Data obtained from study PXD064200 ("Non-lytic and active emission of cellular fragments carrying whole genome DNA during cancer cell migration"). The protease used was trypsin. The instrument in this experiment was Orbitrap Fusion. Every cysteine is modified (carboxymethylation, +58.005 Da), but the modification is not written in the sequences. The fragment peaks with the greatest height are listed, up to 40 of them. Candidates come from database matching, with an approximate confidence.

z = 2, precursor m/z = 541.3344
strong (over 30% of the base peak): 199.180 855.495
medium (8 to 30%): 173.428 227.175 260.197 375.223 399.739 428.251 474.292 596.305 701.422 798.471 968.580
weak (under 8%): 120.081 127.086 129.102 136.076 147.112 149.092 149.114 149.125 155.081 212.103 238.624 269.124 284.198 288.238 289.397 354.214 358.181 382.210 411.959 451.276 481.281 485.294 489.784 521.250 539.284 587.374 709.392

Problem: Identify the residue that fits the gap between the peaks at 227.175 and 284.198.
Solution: The interval measures 57.023 and matches glycine (G), residue mass 57.021.

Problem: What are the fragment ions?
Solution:
- internal-GP-CO, 127.086
- y_1-H2O, 129.102
- y_1, 147.112
- internal-GP, 155.081
- a_2, 199.180
- internal-PN, 212.103
- b_2, 227.175
- y_2, 260.197
- internal-GPN, 269.124
- b_3, 284.198
- y_3, 375.223
- internal-LGPN, 382.210
- y_7²⁺, 399.739
- y_8²⁺, 428.251
- y_4, 474.292
- internal-PNIVD, 539.284
- y_5, 587.374
- y_6, 701.422
- y_7, 798.471
- y_8, 855.495
- y_9, 968.580

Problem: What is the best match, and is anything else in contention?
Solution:
1) LLGPNIVDLK, near certain, 99%

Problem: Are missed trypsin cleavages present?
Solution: No missed sites.

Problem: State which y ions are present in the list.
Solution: y1, y2, y3, y4, y5, y6, y7, y8 and y9.

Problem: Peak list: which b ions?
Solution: b2 and b3.